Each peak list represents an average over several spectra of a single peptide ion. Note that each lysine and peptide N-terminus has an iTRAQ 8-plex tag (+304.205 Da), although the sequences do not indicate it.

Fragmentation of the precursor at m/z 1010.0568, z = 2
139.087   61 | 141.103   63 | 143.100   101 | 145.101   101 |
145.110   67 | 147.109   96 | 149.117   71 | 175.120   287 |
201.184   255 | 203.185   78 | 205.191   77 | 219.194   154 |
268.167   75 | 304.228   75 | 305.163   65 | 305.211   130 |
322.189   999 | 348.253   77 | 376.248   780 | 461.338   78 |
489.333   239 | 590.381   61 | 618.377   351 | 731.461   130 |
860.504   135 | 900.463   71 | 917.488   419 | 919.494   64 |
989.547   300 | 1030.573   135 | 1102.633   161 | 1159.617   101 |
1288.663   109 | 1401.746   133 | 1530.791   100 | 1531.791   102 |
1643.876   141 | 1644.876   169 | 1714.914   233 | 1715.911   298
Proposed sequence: ALELEEIPGIVNDFR 0.99
Chemical formula: C84[13C]7H147N22[15N]O28
Calculated mass: 2018.0991 Da
Protein match: N-ethylmaleimide reductase (nemA, P77258)
Position in protein: 151-165
Taxon: Escherichia coli
Identified fragments: 322.189 is y_2+; 376.248 is b_1+; 917.488 is y_8+; 618.377 is b_3+; 989.547 is b_6+; 175.120 is y_1+; 489.333 is b_2+; 1644.876 is y_14+ isotope; 1102.633 is b_7+; 1643.876 is y_14+; 1030.573 is y_9+; 860.504 is b_5+; 1401.746 is y_12+; 731.461 is b_4+; 305.211 is tag ion; 1288.663 is y_11+; 1531.791 is y_13+ isotope; 1159.617 is y_10+; 1530.791 is y_13+; 461.338 is a_2+; 348.253 is a_1+; 268.167 is int IPG; 900.463 is y_8-NH3+; 305.163 is y_2-NH3+; 590.381 is a_3+

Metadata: Sample origin: Escherichia coli. Fragmentation was carried out by HCD.